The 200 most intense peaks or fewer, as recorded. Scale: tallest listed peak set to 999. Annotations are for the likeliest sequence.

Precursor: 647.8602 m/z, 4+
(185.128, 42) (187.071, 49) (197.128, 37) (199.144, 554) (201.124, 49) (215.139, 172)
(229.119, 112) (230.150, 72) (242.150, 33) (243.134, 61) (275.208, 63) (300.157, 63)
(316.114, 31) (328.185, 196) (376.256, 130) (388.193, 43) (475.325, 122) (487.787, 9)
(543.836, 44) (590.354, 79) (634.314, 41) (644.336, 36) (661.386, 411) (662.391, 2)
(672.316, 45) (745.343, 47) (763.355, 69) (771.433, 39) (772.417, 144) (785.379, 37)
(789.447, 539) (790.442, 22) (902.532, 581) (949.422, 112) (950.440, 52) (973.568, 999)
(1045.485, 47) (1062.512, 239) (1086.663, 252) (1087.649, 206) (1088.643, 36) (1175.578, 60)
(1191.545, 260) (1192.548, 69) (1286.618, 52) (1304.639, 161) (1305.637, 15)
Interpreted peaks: 275.208 (y2 +KK), 376.256 (y3 +T), 475.325 (y4 +V), 590.354 (y5 +D), 661.386 (y6 +A), 789.447 (y7 +Q), 902.532 (y8 +L), 973.568 (y9 +A), 1086.663 (y10 +I), 543.836 (y10++), 199.144 (b2 +VV), 328.185 (b3 +E), 771.433 (y7-H2O), 772.417 (y7-NH3), 185.128 (internal IA), 187.071 (internal EG), 201.124 (internal VT), 215.139 (internal EI-CO), 229.119 (internal VE), 230.150 (internal TK), 242.150 (internal LQ), 243.134 (internal EI), 300.157 (internal IEG), 316.114 (internal EGE), 662.391 (y6 iso1)
Proposed peptide: VVEIYNKDIEGEIIALQADVTKK
Confidence: confident, 99%
Not ruled out: none found
Modifications: none
Molecular formula: C116H194N28O38
Error: +0.3 ppm
Explained intensity: 74%
Backbone bonds with an ion: 11 of 22
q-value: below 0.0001
From protein: Uncharacterized protein (SMACR_06851, A0A8S8ZPC3)
Protein positions: 128-150
Order not shown by the fragments: I4-I13

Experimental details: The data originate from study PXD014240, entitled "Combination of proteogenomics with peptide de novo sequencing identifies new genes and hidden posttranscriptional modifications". The sample comes from Sordaria macrospora. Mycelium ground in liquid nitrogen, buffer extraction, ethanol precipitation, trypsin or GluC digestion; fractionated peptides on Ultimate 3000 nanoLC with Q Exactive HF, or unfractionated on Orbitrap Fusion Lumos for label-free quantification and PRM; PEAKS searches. Recorded for this sample: strain: R19027 (wild type); genotype: wild type; genome: PRJNA391581; material: mycelium; time: 7 days; medium: BMM liquid medium; method: trypsin digestion, pH 8. Protease for the digest: trypsin.